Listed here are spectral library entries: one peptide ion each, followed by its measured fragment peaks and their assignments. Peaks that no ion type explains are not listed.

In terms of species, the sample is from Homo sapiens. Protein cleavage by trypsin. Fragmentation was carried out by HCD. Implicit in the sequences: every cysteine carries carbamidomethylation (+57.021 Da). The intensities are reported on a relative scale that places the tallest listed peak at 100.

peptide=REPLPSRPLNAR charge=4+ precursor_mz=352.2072
112.088 12 immonium R-NH3
157.098 3 internal-PS-CO
157.109 17 y1-H2O
158.093 4 y1-NH3
175.120 18 y1
185.093 4 internal-PS
227.104 4 internal-EP
244.141 1 internal-SR
246.157 3 y2
258.157 4 a2
268.141 3 b2-H2O
269.125 1 b2-NH3
286.152 79 b2
341.194 6 internal-PSR
360.200 3 y3
365.194 16 b3-H2O
366.179 6 b3-NH3
383.205 100 b3
407.240 9 y7^2
446.761 6 y8-H2O^2
447.253 3 y8-NH3^2
455.766 54 y8^2
468.295 13 a4
496.290 12 b4
551.333 1 internal-PLPSR
570.338 35 y5
665.375 4 internal-PSRPLN
796.446 11 y7-NH3
Estimated probability: 0.99